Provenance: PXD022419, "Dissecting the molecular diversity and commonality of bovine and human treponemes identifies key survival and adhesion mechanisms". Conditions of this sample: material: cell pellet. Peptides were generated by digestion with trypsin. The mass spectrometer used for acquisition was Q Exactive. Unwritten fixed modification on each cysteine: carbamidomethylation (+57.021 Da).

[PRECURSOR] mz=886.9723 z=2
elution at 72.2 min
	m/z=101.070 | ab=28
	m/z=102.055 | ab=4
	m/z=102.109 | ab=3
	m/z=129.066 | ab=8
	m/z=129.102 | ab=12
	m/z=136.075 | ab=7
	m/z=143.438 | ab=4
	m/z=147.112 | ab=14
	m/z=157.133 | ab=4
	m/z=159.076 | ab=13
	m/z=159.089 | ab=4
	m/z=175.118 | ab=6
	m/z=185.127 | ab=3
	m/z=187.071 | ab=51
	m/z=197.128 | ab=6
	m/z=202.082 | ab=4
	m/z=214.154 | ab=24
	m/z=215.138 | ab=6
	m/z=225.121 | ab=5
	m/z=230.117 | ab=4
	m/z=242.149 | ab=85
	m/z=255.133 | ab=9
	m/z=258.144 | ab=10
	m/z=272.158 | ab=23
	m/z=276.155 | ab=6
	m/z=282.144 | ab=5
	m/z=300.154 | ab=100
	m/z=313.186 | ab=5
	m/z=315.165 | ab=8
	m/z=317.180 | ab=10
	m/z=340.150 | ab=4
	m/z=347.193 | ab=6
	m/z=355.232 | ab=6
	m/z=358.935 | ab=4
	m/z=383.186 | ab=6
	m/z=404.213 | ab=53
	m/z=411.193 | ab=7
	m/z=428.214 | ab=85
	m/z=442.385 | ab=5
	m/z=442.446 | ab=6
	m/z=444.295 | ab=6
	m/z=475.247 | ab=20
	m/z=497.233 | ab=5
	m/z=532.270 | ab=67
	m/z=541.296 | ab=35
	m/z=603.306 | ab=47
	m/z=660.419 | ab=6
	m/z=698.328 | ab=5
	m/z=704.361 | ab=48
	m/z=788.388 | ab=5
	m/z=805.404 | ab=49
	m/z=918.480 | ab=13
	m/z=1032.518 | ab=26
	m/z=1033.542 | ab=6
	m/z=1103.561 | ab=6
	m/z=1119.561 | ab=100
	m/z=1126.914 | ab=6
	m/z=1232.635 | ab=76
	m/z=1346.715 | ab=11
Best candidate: DAIQIISNLTTAGAGAEK [99%]
Mods: none; Molecular formula: C75H129N21O28; Share of listed intensity explained: 88%
Peak annotations:
- Q immonium, 101.070
- E immonium, 102.055
- internal AG, 129.066
- y1-H2O, 129.102
- y1, 147.112
- internal AI-CO, 157.133
- a2, 159.076
- internal AI, 185.127
- b2, 187.071
- internal LT-H2O, 197.128
- internal SN, 202.082
- internal IQ-CO, 214.154
- internal LT, 215.138
- internal IQ, 242.149
- y2-H2O, 258.144
- a3, 272.158
- y2, 276.155
- b3-H2O, 282.144
- b3, 300.154
- internal AIQ, 313.186
- internal ISN, 315.165
- y3, 347.193
- internal IQI, 355.232
- y4, 404.213
- b4, 428.214
- y5, 475.247
- y6, 532.270
- b5, 541.296
- y7, 603.306
- y8, 704.361
- y9, 805.404
- y10, 918.480
- y11, 1032.518
- y12, 1119.561
- y13, 1232.635